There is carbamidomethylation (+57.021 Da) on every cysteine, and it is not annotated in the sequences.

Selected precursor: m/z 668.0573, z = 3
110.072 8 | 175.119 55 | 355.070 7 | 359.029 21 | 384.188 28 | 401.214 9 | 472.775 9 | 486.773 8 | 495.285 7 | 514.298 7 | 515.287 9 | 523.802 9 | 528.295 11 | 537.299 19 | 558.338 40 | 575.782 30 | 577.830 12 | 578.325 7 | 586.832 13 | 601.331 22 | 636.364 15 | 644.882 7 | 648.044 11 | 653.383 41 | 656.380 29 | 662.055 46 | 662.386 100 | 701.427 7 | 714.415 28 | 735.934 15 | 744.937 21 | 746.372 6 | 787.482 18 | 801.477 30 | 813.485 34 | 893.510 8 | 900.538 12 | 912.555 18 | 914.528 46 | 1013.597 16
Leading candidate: VTERRPLHTVVLSLPER
Confidence: 99%
Calculated monoisotopic mass: 2001.1483 Da; Error: +0.9 ppm; Explained intensity: 71%; Bonds covered: 9 of 16; Protein match: Cerebral cavernous malformations 2 protein (CCM2, Q9BSQ5); Organism: Homo sapiens; Order taken from the database: V1-E3, R4-H8, P15-E16
Explained peaks: imm H at 110.072; y1 at 175.119; y3-NH3 at 384.188; y3 at 401.214; b8-NH3(2+) at 486.773; b8(2+) at 495.285; y4 at 514.298; b9-NH3(2+) at 537.299; y14(3+) at 558.338; b10-NH3(2+) at 586.832; y5 at 601.331; b11-NH3(2+) at 636.364; b11(2+) at 644.882; precursor-H2O(3+) at 662.055; precursor-NH3(3+) at 662.386; b12(2+) at 701.427; y6 at 714.415; b13-H2O(2+) at 735.934; b13(2+) at 744.937; b14(2+) at 801.477; y7 at 813.485; y8 at 912.555; b16(2+) at 914.528; y9 at 1013.597

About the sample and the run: Sample organism: Homo sapiens. Enzyme: trypsin. The data were collected using HCD fragmentation.